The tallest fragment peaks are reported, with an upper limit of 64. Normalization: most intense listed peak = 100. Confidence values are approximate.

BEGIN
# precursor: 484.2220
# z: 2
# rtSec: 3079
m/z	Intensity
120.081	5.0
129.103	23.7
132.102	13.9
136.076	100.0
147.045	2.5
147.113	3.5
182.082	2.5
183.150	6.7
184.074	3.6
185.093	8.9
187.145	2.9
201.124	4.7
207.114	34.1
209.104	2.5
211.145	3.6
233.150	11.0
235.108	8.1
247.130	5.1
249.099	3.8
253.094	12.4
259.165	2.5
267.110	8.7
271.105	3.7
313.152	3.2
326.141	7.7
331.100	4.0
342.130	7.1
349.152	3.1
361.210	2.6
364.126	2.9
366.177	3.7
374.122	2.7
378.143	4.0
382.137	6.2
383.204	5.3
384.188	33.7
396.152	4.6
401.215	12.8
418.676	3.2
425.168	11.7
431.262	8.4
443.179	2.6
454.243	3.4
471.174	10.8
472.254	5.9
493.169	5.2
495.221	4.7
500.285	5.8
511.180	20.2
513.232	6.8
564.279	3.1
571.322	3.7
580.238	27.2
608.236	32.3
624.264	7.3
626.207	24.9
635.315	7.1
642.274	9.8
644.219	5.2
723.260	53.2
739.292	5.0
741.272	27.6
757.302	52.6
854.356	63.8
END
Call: LPDEEHDL, near certain
PTMs: none
Chemical formula: C41H62N10O17
Calculated mass: 966.4294 Da
Cleavages seen: 7 of 7
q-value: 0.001
Observed mass: 966.429 Da
Residues whose order the peaks leave open: none
Explained peaks: 132.102: y(1) | 183.150: a(2) | 211.145: b(2) | 247.130: y(2) | 342.130: PDE internal | 364.126: EHD-H2O internal | 366.177: y(3)-H2O | 374.122: DEE internal | 378.143: EEH-H2O internal | 382.137: EHD internal | 384.188: y(3) | 396.152: EEH internal | 418.676: b(7)²⁺ | 471.174: PDEE internal | 495.221: y(4)-H2O | 511.180: DEEH internal | 513.232: y(4) | 608.236: PDEEH internal | 624.264: y(5)-H2O | 642.274: y(5) | 723.260: PDEEHD internal | 739.292: y(6)-H2O | 757.302: y(6) | 854.356: y(7)

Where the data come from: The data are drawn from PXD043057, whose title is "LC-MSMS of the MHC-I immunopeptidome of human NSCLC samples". Sample origin: Homo sapiens. Experimental condition: material: lung tumor tissue; clinical group: non-small cell lung carcinoma; extract: MHC class I immunoprecipitation (W6/32), eluted peptides. Enzyme field: none; sample not digested. The measurements were made on orbitrap.